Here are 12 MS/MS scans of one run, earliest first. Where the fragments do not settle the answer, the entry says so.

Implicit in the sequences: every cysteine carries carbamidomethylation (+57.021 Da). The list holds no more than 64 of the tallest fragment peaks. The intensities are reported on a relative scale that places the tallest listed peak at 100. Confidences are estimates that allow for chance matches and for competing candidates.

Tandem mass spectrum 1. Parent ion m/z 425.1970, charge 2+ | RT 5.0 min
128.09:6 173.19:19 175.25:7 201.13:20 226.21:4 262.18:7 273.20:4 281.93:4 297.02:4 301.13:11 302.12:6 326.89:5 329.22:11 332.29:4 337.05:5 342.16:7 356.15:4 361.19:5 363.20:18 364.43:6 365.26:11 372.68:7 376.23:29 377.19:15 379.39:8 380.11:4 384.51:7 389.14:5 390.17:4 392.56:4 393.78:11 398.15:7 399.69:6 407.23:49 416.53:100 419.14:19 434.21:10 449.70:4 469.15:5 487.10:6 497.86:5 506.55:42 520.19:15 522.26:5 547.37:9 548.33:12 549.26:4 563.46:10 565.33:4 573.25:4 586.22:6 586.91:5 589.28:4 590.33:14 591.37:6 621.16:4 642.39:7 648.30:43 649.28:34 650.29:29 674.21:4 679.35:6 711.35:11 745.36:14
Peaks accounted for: none
ID: unidentified

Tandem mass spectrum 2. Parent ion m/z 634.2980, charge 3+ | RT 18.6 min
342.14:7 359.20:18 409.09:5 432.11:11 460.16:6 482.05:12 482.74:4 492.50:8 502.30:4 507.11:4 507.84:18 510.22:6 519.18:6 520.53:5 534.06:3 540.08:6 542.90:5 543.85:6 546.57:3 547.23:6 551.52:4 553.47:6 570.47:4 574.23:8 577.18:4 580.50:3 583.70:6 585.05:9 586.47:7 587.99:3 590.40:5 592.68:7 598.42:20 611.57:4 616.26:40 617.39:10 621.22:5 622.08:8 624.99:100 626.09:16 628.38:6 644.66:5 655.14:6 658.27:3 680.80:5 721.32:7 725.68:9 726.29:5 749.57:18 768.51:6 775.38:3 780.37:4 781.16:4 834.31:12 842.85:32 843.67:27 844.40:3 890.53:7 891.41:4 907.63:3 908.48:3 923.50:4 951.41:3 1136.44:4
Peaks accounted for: none
ID: no reliable match

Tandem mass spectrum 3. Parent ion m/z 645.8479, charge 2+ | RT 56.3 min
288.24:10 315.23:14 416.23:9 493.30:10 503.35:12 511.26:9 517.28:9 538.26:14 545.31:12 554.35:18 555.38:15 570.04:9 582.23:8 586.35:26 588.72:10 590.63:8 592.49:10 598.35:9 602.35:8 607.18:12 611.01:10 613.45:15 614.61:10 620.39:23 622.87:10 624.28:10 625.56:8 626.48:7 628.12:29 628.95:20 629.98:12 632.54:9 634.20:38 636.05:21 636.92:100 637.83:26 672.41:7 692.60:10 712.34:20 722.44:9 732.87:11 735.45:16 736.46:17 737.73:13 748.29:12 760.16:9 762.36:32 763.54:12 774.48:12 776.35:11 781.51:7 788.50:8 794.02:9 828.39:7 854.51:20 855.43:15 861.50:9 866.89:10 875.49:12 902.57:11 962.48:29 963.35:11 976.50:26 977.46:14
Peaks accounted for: none
ID: unidentified

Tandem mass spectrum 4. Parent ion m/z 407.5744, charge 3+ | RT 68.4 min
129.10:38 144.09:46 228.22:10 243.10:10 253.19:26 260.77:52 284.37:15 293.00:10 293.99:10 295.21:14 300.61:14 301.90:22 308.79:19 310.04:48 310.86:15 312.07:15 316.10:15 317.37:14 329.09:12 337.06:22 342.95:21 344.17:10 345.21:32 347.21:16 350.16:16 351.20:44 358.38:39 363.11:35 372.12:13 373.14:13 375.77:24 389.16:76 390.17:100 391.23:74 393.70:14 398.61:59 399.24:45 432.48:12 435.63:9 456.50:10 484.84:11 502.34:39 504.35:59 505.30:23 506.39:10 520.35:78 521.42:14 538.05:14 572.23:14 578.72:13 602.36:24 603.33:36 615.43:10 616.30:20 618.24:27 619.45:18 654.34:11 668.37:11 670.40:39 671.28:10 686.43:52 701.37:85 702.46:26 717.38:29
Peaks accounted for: {"y4": 520.35, "y5²⁺": 310.04, "b5": 602.36, "b6": 701.37, "b6²⁺": 351.20, "y1-H2O": 129.10, "y3-H2O": 389.16, "y4-H2O": 502.34, "b9²⁺ or y9-H2O²⁺": 538.05, "y4+i": 521.42, "b6+i": 702.46}
ID: KLSSWVLLM(ox)K, speculative / FPFLPILVM(ox)K, speculative
Another sequence also explains some of the peaks.

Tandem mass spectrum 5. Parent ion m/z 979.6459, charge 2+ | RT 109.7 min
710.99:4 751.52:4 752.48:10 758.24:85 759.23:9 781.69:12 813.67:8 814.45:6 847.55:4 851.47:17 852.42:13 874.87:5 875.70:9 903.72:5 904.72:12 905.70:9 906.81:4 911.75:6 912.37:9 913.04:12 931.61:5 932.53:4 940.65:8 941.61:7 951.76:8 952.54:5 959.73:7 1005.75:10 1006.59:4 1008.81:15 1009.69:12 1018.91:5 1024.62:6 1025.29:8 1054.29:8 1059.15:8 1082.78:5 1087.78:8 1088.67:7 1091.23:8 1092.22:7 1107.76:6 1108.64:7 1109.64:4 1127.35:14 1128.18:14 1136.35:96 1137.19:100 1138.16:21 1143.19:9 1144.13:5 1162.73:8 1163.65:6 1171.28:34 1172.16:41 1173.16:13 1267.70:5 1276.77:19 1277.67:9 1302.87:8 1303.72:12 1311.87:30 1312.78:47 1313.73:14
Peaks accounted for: none
ID: not identified

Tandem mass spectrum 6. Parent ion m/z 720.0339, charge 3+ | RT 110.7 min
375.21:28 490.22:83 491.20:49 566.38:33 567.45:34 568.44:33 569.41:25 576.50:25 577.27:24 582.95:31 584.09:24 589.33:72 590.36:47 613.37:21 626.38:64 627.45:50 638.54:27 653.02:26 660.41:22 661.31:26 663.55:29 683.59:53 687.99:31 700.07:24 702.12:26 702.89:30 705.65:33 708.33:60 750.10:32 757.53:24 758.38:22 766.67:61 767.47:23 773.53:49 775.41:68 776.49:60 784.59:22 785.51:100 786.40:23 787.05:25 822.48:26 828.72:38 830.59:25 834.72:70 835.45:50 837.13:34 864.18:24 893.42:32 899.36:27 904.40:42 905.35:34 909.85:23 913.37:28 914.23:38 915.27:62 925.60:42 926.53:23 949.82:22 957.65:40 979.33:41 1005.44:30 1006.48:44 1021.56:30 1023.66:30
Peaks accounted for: {"y3": 375.21, "y4": 490.22, "y5": 589.33, "y6": 660.41, "y7": 775.41, "y8": 904.40, "y9": 1005.44, "y14²⁺": 766.67, "b6": 626.38, "b8": 822.48, "b10": 1021.56, "b16²⁺": 834.72}
ID: ILLQGTPVAQMTEDAVDAER selected as M+1, good
Elemental formula: C91H153N25O33S
Monoisotopic mass: 2156.0783 Da
Residues the ladder does not order: I1-T6, P7-V8, A9-Q10, A18-R20

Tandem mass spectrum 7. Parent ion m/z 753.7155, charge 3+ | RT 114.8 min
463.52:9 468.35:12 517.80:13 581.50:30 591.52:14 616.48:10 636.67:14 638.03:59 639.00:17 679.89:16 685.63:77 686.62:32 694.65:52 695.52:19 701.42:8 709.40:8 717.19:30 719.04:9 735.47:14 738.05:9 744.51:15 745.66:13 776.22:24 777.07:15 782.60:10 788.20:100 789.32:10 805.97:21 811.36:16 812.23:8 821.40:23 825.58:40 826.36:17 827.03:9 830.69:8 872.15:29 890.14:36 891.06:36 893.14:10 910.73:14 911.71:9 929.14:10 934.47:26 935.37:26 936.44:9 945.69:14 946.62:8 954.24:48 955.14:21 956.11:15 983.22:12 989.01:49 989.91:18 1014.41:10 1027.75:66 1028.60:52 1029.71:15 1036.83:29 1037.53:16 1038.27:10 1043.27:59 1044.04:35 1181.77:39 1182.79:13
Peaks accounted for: none
ID: none found

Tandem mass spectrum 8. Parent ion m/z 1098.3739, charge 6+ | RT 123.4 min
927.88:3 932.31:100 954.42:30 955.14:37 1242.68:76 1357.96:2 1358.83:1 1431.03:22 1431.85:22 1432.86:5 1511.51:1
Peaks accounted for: none
ID: not identified

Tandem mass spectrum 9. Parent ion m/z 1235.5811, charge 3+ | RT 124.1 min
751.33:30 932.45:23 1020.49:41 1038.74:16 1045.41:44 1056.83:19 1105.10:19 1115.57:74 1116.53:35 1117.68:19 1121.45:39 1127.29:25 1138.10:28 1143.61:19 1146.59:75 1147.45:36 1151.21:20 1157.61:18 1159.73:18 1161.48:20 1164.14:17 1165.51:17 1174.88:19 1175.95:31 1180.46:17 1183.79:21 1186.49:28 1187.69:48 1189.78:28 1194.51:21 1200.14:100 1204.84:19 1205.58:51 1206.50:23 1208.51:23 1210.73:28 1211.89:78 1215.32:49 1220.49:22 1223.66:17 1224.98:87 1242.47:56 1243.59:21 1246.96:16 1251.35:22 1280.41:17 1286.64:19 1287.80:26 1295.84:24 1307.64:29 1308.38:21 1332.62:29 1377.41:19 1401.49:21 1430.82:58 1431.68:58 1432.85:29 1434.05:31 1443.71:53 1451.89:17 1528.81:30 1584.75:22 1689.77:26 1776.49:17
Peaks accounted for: none
ID: no peptide assigned

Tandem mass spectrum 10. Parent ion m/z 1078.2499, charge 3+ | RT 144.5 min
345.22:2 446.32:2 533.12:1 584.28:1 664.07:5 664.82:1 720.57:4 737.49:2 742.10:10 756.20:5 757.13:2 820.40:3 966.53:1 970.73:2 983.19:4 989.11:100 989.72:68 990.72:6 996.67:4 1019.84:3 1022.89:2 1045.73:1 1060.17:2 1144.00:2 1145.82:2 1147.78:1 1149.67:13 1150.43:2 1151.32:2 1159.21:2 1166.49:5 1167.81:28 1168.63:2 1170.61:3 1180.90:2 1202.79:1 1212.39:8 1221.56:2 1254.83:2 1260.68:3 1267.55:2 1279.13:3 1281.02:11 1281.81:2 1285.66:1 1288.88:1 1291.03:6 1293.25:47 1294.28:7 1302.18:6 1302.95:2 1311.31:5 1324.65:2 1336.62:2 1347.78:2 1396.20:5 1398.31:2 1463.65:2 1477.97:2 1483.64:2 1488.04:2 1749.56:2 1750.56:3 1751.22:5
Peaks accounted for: none
ID: unidentified

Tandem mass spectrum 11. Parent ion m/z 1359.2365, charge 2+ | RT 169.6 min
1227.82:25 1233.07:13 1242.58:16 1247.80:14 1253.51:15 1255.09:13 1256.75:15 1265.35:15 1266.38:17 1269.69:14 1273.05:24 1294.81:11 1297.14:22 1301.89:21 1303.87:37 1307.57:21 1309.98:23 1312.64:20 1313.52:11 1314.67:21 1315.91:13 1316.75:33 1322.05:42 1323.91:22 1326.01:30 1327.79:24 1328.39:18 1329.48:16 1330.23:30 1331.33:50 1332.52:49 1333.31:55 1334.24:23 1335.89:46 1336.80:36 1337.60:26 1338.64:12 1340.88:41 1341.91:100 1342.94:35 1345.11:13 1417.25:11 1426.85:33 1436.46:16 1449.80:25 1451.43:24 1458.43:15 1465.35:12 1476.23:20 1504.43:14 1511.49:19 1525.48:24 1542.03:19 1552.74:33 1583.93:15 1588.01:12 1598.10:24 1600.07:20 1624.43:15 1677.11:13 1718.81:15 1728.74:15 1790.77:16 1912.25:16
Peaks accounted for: none
ID: unidentified

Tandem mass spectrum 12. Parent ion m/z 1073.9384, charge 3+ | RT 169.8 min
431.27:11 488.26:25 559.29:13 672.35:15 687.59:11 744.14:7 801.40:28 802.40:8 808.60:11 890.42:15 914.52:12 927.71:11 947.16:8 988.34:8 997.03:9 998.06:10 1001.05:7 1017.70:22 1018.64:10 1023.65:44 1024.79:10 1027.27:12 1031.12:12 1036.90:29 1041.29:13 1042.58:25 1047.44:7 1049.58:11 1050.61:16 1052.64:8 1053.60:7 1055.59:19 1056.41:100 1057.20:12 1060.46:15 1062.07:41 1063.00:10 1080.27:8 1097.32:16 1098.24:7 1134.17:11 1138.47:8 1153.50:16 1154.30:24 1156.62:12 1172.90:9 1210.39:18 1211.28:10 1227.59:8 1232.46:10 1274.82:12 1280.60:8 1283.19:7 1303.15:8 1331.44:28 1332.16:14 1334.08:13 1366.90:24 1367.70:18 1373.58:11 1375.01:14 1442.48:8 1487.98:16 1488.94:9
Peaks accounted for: none
ID: not identified

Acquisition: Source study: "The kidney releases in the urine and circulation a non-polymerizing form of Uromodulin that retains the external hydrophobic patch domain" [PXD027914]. The sample was taken from Homo sapiens. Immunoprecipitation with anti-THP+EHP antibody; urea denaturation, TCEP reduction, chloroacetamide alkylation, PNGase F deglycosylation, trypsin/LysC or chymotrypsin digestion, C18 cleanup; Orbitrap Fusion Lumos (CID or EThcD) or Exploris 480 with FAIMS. Experimental condition: method: Orbitrap Fusion Lumos, trypsin digest, CID. The protein sample was treated with trypsin for digestion. Fragment ions were generated by CID. Expect fragment mass errors of up to 0.5 m/z.